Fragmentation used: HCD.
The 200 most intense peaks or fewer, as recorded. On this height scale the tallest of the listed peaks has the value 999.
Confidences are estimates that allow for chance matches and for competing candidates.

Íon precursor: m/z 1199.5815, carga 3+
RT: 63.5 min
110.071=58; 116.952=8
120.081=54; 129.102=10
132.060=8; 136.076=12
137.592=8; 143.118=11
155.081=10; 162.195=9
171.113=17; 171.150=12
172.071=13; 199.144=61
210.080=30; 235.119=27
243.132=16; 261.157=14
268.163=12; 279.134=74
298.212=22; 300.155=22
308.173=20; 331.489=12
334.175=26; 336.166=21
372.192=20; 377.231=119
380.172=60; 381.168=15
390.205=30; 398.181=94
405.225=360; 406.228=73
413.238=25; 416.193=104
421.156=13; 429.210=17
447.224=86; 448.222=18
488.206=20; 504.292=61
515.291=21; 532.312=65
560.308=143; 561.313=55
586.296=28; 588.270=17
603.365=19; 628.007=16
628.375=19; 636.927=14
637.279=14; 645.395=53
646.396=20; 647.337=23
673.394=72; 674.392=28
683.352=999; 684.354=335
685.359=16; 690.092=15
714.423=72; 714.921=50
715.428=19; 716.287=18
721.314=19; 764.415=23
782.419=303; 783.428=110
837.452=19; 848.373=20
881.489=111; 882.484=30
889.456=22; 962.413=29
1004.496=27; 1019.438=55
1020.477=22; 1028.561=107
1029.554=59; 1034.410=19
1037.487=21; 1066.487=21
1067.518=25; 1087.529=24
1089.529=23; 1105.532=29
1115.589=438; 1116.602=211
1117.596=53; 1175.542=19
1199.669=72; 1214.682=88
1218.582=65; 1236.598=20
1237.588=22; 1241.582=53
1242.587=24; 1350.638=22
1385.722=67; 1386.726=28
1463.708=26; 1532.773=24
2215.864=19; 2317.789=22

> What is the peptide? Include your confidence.
LGIEFISEDTMLNGPSGSTDFGNVSFVVPGIHPY (confident, 99%)

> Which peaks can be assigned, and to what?
- H immonium, 110.071
- F immonium, 120.081
- Y immonium, 136.076
- a2+, 143.118
- int(GP), 155.081
- b2+, 171.113
- int(VV-CO), 171.150
- int(NG), 172.071
- int(VV), 199.144
- int(HP), 235.119
- int(IE), 243.132
- int(FI), 261.157
- int(PGI), 268.163
- y2+, 279.134
- int(GIE), 300.155
- int(GIH), 308.173
- int(VSF), 334.175
- int(IEF-H2O), 372.192
- int(IEF), 390.205
- y3-H2O+, 398.181
- int(PGIH), 405.225
- int(PGIH) iso1, 406.228
- b4+, 413.238
- y3+, 416.193
- int(GIEF), 447.224
- int(NVSF), 448.222
- a5+, 532.312
- b5+, 560.308
- b5+ iso1, 561.313
- y5+, 586.296
- a6+, 645.395
- a6+ iso1, 646.396
- b6+, 673.394
- b6+ iso1, 674.392
- y6+, 683.352
- y6+ iso1, 684.354
- y6+ iso2, 685.359
- y7+, 782.419
- y7+ iso1, 783.428
- y8+, 881.489
- y8+ iso1, 882.484
- b9+, 1004.496
- y9+, 1028.561
- y21++, 1067.518
- b10-H2O+, 1087.529
- b10+, 1105.532
- y10+, 1115.589
- y10+ iso1, 1116.602
- y10+ iso2, 1117.596
- b11-H2O+, 1218.582
- y24-H2O++, 1237.588
- y13+, 1385.722
- y13+ iso1, 1386.726
- b13+, 1463.708

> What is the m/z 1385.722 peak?
m/z 1385.722 represents y13+, namely the last 13 residues (GNVSFVVPGIHPY), charge 1+.